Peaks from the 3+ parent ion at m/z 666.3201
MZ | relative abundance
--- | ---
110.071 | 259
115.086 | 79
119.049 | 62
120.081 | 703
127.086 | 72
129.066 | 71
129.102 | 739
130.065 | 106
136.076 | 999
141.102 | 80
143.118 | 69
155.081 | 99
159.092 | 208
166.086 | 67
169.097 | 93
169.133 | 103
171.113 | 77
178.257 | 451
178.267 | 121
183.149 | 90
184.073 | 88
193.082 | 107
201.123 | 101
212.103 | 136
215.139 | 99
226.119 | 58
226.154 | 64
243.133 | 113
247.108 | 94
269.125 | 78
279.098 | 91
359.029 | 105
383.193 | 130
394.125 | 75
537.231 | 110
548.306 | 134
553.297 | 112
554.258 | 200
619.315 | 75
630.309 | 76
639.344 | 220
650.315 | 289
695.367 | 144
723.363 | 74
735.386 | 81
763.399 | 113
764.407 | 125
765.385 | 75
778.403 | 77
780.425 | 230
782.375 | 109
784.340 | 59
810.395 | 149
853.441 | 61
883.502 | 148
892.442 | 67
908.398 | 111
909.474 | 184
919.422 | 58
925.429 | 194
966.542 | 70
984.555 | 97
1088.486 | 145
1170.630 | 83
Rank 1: NPGLDGIIEYDDFKLNSS - 99%
Elemental formula: C88H133N21O32
Theoretical neutral mass: 1995.9426 Da
Precursor mass error: -2.0 ppm
Bond coverage: 10 of 17
Protein's organism: Homo sapiens
Assignments:
  136.076 imm. Y
  120.081 imm. F
  650.315 b7-NH3
  780.425 b8
  554.258 b6
  925.429 y8
  909.474 b9
  810.395 y7
  1088.486 y9
  695.367 y6
  212.103 b2
  548.306 y5
  383.193 int. PGLD
  243.133 int. IE
  763.399 b8-NH3
  553.297 int. PGLDGI
  908.398 y8-NH3
  537.231 b6-NH3
  193.082 y2
  155.081 int. PG
  215.139 int. IE-CO
  279.098 int. YD
  269.125 b3
  171.113 int. GL
  394.125 int. YDD
  127.086 int. PG-CO
  143.118 int. GL-CO
  892.442 b9-NH3

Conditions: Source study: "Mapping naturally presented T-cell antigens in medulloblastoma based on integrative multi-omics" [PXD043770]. Organism(s): Homo sapiens. The sample: material: brain tumor tissue; clinical group: medulloblastoma; extract: HLA class II immunoprecipitation (Tü39 and L243). Undigested sample; no protease applied. Instrument used: Orbitrap Fusion Lumos. Fragmentation used: HCD.